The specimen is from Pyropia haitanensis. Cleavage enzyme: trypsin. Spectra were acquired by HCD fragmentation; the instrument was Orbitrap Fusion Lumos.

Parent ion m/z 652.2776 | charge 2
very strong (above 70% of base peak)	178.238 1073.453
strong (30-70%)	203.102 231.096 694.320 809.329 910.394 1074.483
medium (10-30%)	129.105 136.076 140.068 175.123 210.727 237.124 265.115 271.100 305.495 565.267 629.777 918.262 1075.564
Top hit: TEYTDEEFNR
Probability: 99%
Other possibilities: none
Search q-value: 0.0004 | Source protein: 4-hydroxy-3-methylbut-2-en-1-yl diphosphate synthase (HDS, A0A290YK03) | Location: 207-216 | Measured neutral mass: 1302.541 Da | Residues the ladder does not order: T1-E2, E7-R10
Peak assignments: 565.267 [y4] | 694.320 [y5] | 809.329 [y6] | 910.394 [y7] | 1073.453 [y8] | 231.096 [b2] | 203.102 [a2] | 237.124 [internal YT-CO] | 265.115 [internal YT] | 136.076 [imm Y]